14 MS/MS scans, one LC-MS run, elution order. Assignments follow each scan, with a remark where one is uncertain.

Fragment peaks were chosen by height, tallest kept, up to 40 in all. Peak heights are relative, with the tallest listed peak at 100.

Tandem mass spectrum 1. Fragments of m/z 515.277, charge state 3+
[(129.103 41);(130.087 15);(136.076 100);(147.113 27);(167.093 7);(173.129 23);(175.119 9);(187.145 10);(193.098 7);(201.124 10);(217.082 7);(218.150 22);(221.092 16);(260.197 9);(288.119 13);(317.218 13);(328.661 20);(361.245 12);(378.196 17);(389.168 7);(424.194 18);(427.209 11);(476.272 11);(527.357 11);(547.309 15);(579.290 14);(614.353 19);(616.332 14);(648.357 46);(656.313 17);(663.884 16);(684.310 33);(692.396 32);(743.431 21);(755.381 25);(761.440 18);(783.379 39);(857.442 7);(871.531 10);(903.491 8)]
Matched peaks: y1-H2O (129.10) | y1-NH3 (130.09) | immonium Y (136.08) | y1 (147.11) | int DT (217.08) | y2 (260.20) | int TAD (288.12) | y3 (361.25) | int TADT (389.17) | b3 (424.19) | y4 (476.27) | y5 (547.31) | y6 (648.36) | a5 (656.31) | b5 (684.31) | y7-H2O (743.43) | a6 (755.38) | y7 (761.44) | b6 (783.38)
Sequence: (cam)-TQHPYVLTADTLK
Conf.: uncertain
Alternatives: TQH(cam)PYVLTADTLK (outside chance)
The peaks do not settle the modification site.

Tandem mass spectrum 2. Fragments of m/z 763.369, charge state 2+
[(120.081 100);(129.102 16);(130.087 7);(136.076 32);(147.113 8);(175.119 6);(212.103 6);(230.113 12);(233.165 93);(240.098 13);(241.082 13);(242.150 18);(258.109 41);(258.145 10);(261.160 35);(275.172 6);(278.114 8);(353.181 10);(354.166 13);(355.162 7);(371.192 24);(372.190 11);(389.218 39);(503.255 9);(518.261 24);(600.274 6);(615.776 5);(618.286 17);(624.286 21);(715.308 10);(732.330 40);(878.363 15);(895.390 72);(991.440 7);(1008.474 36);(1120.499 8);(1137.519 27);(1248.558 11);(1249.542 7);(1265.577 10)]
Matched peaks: immonium F (120.08) | y1-H2O (129.10) | y1-NH3 (130.09) | immonium Y (136.08) | y1 (147.11) | int QE-CO (230.11) | a2 (233.17) | int QE-H2O (240.10) | int LQ (242.15) | int QE (258.11) | y2-NH3 (258.15) | b2 (261.16) | y2 (275.17) | int YN (278.11) | int LQE-H2O (353.18) | int LQE (371.19) | b3-NH3 (372.19) | b3 (389.22) | y4 (503.26) | b4 (518.26) | y5-H2O (600.27) | y5 (618.29) | y10-H2O++ (624.29) | y6-NH3 (715.31) | y6 (732.33) | y7-NH3 (878.36) | y7 (895.39) | y8-NH3 (991.44) | y8 (1008.47) | b9-NH3 (1120.50) | b9 (1137.52) | y10-NH3 (1248.56) | y10 (1265.58)
Sequence: FLQEIYNS(fo)NNQK
Conf.: probable
Alternatives: none in contention
Mods: formylation on S8 | Elemental formula: C67H100N18O23 | Theoretical neutral mass: 1524.7209 Da | Bond coverage: 10 of 11

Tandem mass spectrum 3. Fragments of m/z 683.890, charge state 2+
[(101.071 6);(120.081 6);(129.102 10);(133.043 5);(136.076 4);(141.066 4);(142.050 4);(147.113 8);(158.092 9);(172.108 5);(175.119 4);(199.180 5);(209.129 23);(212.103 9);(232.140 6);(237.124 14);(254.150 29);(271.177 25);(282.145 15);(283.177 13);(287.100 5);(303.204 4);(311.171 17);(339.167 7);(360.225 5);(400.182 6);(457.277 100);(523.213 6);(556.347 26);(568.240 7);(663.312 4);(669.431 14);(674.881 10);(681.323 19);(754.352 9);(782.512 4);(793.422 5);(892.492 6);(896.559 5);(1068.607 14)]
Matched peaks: immonium Q (101.07) | y1-H2O (129.10) | y1 (147.11) | a1 (158.09) | int PGG (212.10) | int VPG (254.15) | a2 (271.18) | b2-NH3 (282.15) | int GDN (287.10) | y3 (303.20) | int VPGG (311.17) | b3-NH3 (339.17) | y4 (360.23) | int IGDN (400.18) | y5 (457.28) | y6 (556.35) | b5-NH3 (568.24) | y7 (669.43) | prec-H2O++ (674.88) | b6-NH3 (681.32) | y8 (782.51) | b7-H2O (793.42) | b8-H2O (892.49) | y9 (896.56) | y11 (1068.61)
Sequence: (cam)-QIGDNLIVPGGVK
Conf.: outside chance
Alternatives: none in contention

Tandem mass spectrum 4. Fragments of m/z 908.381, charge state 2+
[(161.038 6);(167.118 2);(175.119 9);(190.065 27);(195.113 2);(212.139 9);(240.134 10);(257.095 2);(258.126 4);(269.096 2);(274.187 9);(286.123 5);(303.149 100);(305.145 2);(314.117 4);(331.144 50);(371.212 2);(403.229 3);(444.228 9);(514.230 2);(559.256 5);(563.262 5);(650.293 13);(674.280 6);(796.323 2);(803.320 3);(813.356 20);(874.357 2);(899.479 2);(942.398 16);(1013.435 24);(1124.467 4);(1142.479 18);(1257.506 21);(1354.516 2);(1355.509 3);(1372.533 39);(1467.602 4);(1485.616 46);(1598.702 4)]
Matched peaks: y1 (175.12) | a1 (190.07) | y2 (274.19) | a2 (303.15) | b2 (331.14) | y3 (403.23) | b3 (444.23) | b4 (559.26) | y4 (563.26) | y5 (650.29) | b5 (674.28) | y6-NH3 (796.32) | b6 (803.32) | y6 (813.36) | b7 (874.36) | y7 (942.40) | y8 (1013.44) | y9-H2O (1124.47) | y9 (1142.48) | y10 (1257.51) | y11-H2O (1354.52) | y11-NH3 (1355.51) | y11 (1372.53) | y12-H2O (1467.60) | y12 (1485.62) | y13 (1598.70)
Sequence: (cam)-C(cam)LLDDEAEYSC(cam)EVR
Conf.: favoured
Alternatives: none in contention

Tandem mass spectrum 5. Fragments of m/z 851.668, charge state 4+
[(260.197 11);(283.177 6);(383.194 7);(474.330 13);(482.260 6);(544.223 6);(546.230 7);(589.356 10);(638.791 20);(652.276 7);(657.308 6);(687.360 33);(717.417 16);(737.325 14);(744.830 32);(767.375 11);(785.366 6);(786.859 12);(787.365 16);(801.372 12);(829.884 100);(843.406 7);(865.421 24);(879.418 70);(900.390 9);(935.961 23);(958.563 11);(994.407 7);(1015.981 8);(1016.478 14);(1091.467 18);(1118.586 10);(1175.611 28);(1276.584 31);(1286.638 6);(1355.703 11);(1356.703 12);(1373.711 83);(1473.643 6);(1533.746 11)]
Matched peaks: y2 (260.20) | b2 (283.18) | int PDLG (383.19) | y4 (474.33) | int PDLGV (482.26) | int PTGC(cam)Q (544.22) | y5 (589.36) | b12++ (638.79) | y12++ (687.36) | y6 (717.42) | b14++ (744.83) | y13++ (767.38) | b15++ (801.37) | b16++ (829.88) | b17++ (879.42) | b18++ (935.96) | y8 (958.56) | b19++ (1015.98) | b19++ M+1 (1016.48) | y9 (1118.59) | y10 (1175.61) | b12 (1276.58) | y12-H2O (1355.70) | y12-H2O M+1 (1356.70) | y12 (1373.71) | y13 (1533.75)
Sequence: (cam)-KPPDAGGC(cam)LHADPDLGVLC(cam)PTGC(cam)QLQDTLLK
Conf.: uncertain
Alternatives: KPPDAGGC(cam)LH(cam)ADPDLGVLC(cam)PTGC(cam)QLQDTLLK (outside chance); K(cam)PPDAGGC(cam)LHADPDLGVLC(cam)PTGC(cam)QLQDTLLK (outside chance)
The peaks do not settle the modification site.

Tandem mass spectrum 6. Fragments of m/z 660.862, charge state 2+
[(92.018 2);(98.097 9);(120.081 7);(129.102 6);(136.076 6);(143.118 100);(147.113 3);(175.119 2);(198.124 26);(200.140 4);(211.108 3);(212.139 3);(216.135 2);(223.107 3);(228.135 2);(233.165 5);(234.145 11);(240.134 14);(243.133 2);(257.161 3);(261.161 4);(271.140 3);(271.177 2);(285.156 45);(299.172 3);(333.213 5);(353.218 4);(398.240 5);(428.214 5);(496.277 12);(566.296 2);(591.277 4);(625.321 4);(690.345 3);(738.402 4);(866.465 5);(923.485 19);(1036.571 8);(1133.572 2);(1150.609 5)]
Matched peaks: y1-H2O (129.10) | immonium Y (136.08) | a1 (143.12) | y1 (147.11) | int NI-CO (200.14) | y2-H2O (216.14) | int NI (228.14) | y2 (234.15) | int LE (243.13) | a2 (257.16) | b2 (285.16) | int IGGA (299.17) | y3 (333.21) | b3 (398.24) | y4 (496.28) | b6-NH3 (566.30) | y5 (625.32) | y6 (738.40) | y8 (866.47) | y9 (923.49) | y10 (1036.57) | y11-NH3 (1133.57) | y11 (1150.61)
Sequence: (cam)-INIGGALEYVSK
Conf.: probable
Alternatives: none in contention
Mods: carbamidomethylation on the N-terminus | Elemental formula: C59H97N15O19 | Theoretical neutral mass: 1319.7085 Da | Bond coverage: 10 of 11

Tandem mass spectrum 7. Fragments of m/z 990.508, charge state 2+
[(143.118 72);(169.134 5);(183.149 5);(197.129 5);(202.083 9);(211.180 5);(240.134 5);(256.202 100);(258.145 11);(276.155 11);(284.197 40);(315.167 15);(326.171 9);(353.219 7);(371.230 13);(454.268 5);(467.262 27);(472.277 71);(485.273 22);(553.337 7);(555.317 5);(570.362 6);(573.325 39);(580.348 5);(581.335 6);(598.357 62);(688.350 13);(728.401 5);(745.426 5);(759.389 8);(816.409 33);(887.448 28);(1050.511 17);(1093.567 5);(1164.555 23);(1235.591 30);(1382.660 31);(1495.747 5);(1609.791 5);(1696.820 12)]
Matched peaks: a1 (143.12) | int PV-CO (169.13) | int PV (197.13) | int SN (202.08) | a2 (256.20) | y2-H2O (258.15) | y2 (276.16) | b2 (284.20) | int LSN (315.17) | int PVE (326.17) | b3-H2O (353.22) | b3 (371.23) | y4-H2O (454.27) | b4-H2O (467.26) | y4 (472.28) | b4 (485.27) | y5-H2O (555.32) | a5 (570.36) | y5 (573.33) | b5-H2O (580.35) | b5-NH3 (581.34) | b5 (598.36) | y6 (688.35) | b6-NH3 (728.40) | b6 (745.43) | y7 (759.39) | y8 (816.41) | y9 (887.45) | y10 (1050.51) | b9 (1093.57) | y11 (1164.56) | y12 (1235.59) | y13 (1382.66) | y14 (1495.75) | y15 (1609.79) | y16 (1696.82)
Sequence: (cam)-LLSNLFANYAGADTPVEK
Conf.: uncertain
Alternatives: none in contention

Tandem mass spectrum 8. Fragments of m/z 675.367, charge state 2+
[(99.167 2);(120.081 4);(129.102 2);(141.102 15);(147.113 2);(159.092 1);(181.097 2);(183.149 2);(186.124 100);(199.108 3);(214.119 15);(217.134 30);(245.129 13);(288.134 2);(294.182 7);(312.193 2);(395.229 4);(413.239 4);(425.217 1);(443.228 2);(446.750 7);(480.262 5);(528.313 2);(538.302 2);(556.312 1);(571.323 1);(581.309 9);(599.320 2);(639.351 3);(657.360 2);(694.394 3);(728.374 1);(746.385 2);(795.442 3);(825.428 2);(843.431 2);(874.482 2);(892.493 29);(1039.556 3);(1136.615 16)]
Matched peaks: immonium F (120.08) | y1-H2O (129.10) | y1 (147.11) | immonium W (159.09) | int PT-H2O (181.10) | a2 (186.12) | int PT (199.11) | b2 (214.12) | int PF-CO (217.13) | int PF (245.13) | int TW (288.13) | y2 (294.18) | int PTL (312.19) | int PTLT (413.24) | int PFPT (443.23) | y7++ (446.75) | y3 (480.26) | int PFPTL (556.31) | y4 (581.31) | int PTLTW (599.32) | int PFPTLT (657.36) | y5 (694.39) | int PTLTWF (746.39) | y6 (795.44) | y7-H2O (874.48) | y7 (892.49) | y8 (1039.56) | y9 (1136.62)
Sequence: (cam)-GVPFPTLTWFK
Conf.: favoured
Alternatives: none in contention

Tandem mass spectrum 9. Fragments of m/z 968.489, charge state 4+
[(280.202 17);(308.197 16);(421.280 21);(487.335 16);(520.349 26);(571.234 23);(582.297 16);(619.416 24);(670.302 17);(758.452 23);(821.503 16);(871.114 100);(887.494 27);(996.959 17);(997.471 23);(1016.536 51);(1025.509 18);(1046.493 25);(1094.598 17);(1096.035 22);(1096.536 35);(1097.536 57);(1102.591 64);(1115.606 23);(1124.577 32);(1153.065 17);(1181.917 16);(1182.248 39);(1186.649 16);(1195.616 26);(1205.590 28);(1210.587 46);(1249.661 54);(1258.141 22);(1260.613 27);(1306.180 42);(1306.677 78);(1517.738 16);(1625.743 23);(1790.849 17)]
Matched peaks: y19++ (1097.54) | y20-H2O++ (1153.07) | y32+++ (1181.92) | y32+++ M+1 (1182.25) | y21++ (1210.59) | y13 (1625.74)
Sequence: AALAGGTTMIIDHVVPEPGTSLLSAFDQWREWADSK via the M+1 peak
Conf.: uncertain
Alternatives: none in contention

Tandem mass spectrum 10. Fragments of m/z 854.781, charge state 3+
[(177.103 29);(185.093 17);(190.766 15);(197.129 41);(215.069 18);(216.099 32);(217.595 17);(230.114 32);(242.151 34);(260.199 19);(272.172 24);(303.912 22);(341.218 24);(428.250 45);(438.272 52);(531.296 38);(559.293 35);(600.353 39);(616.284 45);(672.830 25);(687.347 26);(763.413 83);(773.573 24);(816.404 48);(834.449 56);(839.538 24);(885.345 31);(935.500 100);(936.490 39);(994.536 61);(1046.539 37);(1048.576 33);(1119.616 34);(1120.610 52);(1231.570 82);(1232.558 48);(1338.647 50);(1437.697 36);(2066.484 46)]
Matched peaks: b2 (216.10) | int LQ (242.15) | y2 (272.17) | int GLVA (341.22) | b4 (428.25) | a5 (531.30) | b5 (559.29) | y5 (600.35) | b6 (687.35) | y6 (763.41) | b7 (816.40) | y7 (834.45) | y8 (935.50) | y9 (1048.58) | y10 (1119.62) | b11 (1231.57)
Sequence: (cam)-TGLVMQETEQGLVALTAYSLQPR
Conf.: favoured
Alternatives: none in contention

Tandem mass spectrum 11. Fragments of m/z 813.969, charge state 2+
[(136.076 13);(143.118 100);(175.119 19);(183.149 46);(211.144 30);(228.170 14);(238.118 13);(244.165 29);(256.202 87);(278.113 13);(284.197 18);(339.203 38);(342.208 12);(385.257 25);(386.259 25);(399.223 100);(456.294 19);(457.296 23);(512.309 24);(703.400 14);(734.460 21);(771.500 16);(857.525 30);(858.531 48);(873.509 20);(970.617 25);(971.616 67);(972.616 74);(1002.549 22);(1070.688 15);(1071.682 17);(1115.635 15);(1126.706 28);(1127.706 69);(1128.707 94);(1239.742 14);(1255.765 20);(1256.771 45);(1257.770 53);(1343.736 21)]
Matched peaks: a1 (143.12) | y2 (244.17) | a2 (256.20) | b2 (284.20) | b3 (399.22) | b4 (512.31) | y7 (703.40) | y9 (873.51) | y10 (1002.55) | y11 (1115.64) | y13 (1343.74)
Sequence: (cam)-LLDLLEGLTGTSLPK
Conf.: favoured
Alternatives: none in contention

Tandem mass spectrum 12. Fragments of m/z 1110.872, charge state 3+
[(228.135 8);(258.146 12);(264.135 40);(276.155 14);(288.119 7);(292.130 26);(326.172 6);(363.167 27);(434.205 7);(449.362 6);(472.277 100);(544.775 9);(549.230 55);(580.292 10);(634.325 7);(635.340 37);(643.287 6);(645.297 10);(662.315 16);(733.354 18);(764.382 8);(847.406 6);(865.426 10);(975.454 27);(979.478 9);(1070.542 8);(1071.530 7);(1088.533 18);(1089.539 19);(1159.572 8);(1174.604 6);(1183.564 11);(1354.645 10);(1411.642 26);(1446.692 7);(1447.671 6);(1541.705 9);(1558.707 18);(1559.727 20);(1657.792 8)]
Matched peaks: int VQ (228.14) | y2-H2O (258.15) | a2 (264.14) | y2 (276.16) | int ATD (288.12) | b2 (292.13) | int PVE (326.17) | b3 (363.17) | b4 (434.21) | y4 (472.28) | b5 (549.23) | y5 (635.34) | b6 (662.32) | b7 (733.35) | y6 (764.38) | b8 (847.41) | y7 (865.43) | b9 (975.45) | y8 (979.48) | b10-H2O (1070.54) | b10 (1088.53) | b10 M+1 (1089.54) | b11 (1159.57) | y10 (1183.56) | y12 (1354.65) | y13 (1411.64) | b14 (1446.69) | y14-NH3 (1541.71) | y14 (1558.71) | y15 (1657.79)
Sequence: (cam)-AYAADIANQLATDAVQVFGGNGFNTEYPVEK
Conf.: favoured
Alternatives: none in contention

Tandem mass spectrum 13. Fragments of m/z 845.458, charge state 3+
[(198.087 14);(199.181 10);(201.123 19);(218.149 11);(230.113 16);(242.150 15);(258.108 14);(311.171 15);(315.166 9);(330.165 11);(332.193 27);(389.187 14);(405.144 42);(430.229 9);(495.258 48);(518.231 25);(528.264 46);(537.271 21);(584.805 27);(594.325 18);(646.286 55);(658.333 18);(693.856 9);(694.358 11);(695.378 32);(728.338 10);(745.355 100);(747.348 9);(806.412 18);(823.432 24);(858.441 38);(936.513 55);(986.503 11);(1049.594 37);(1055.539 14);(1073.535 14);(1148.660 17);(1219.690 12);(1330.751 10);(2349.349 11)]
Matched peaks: y2-NH3 (201.12) | y2 (218.15) | a2 (230.11) | int LQ (242.15) | b2 (258.11) | y3-NH3 (315.17) | int SLE (330.17) | y3 (332.19) | int M(ox)LQ (389.19) | b3 (405.14) | y4 (495.26) | b4 (518.23) | y5 (594.33) | b5 (646.29) | y6 (695.38) | b6-NH3 (728.34) | b6 (745.36) | y7-NH3 (806.41) | y7 (823.43) | b7 (858.44) | y8 (936.51) | b8 (986.50) | y9 (1049.59) | b9-H2O (1055.54) | b9 (1073.54) | y10 (1148.66) | y11 (1219.69) | y12-H2O (1330.75)
Sequence: (cam)-AEM(ox)LQVLQSLEAVLIQTVYNAK
Conf.: favoured
Alternatives: none in contention

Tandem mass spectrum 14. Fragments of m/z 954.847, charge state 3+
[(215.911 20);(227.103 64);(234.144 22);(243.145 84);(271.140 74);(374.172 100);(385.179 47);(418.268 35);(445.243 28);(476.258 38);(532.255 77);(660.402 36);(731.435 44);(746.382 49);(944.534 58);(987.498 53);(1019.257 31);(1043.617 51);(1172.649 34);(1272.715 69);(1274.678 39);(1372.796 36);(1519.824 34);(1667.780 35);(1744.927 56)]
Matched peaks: int PE (227.10) | y2 (234.14) | a2 (243.15) | b2 (271.14) | int PEF (374.17) | b3 (385.18) | y4 (418.27) | b4 (532.26) | y6 (660.40) | y7 (731.44) | b6 (746.38) | y9 (944.53) | b9-H2O (987.50) | y10 (1043.62) | y12 (1272.72) | y16 (1744.93)
Sequence: (cam)-NVNFLTSTAIPEFVTQVNVALEALSK
Conf.: uncertain
Alternatives: none in contention

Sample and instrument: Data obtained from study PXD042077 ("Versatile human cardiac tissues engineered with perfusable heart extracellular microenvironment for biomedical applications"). Material from Sus scrofa domesticus was analysed. Decellularized porcine heart extracellular matrix (HEM) hydrogel, used as a scaffold for engineered human cardiac tissues, was profiled by bottom-up proteomics. The design tests reproducibility across production batches from one donor (A#1–A#3) and across different donor hearts (A, B, C). Conditions of this sample: material: decellularized heart extracellular matrix hydrogel. Peptides were produced with trypsin as the protease. Which instrument and fragmentation? Q Exactive HF and HCD.